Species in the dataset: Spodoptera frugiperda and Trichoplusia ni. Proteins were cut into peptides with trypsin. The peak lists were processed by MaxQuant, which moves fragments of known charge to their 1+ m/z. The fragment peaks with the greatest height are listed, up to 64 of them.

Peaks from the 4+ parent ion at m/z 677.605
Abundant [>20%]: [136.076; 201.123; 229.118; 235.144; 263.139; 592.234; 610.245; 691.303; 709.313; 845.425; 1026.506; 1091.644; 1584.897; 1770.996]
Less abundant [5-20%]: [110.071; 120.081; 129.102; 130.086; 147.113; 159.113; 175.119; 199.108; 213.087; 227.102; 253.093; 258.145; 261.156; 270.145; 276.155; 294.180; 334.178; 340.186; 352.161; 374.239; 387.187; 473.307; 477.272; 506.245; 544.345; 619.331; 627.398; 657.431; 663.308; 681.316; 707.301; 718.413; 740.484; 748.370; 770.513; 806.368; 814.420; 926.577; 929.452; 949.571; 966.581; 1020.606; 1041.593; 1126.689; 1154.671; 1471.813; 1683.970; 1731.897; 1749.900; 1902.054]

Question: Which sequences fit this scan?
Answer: EEVHDVPMSVIIRPFIPELTEEK - 99%

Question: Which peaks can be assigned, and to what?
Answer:
y1 147.113
y2 276.155
y4 506.245
y5 619.331
y6 748.370
y7 845.425
y12 1471.813
y13 1584.897
y14 1683.970
y15 1770.996
y16 1902.054
b5 610.245
b6 709.313
b7 806.368
b15 1749.900
y1-H2O 129.102
y1-NH3 130.086
y2-H2O 258.145
y3-H2O 387.187
b5-H2O 592.234
b6-H2O 691.303
b15-H2O 1731.897
a6 681.316
int(IPE) 340.186
int(VHD) 352.161
Imm-H 110.071
Imm-F 120.081